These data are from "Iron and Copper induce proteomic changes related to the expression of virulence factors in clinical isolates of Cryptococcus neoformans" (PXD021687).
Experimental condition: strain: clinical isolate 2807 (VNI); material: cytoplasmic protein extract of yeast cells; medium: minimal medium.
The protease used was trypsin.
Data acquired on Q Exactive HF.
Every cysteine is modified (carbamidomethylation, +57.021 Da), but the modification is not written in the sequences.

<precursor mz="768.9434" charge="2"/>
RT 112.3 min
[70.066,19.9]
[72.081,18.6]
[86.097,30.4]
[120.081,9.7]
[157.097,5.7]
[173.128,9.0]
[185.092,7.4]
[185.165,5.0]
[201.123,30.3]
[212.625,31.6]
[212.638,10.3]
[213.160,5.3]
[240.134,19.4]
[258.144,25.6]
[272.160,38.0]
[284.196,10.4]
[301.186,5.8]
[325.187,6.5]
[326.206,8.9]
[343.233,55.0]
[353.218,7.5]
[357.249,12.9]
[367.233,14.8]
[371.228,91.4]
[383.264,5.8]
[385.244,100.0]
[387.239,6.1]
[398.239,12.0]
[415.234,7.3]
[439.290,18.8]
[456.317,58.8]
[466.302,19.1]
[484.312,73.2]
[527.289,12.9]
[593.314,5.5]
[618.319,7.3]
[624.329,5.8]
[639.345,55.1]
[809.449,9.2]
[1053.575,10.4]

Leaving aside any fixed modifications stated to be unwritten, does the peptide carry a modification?
No, nothing to report.

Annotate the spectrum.
385.244: int. TGLL, 371.228: b4+, 484.312: b5+, 456.317: a5+, 639.345: y7+, 343.233: a4+, 272.160: int. TGL, 86.097: imm. L/I, 201.123: b2+, 258.144: b3+, 70.066: imm. P, 240.134: b3-H2O+, 466.302: b5-H2O+, 72.081: imm. V, 527.289: y11++, 398.239: y4+, 284.196: int. GLL, 1053.575: y11+, 120.081: imm. F, 809.449: y9+, 173.128: a2+, 353.218: b4-H2O+, 185.092: int. PS, 415.234: int. LPFG, 301.186: y3+, 157.097: int. PS-CO

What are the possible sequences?
VTGLLPFGIPSGPPGK [firm]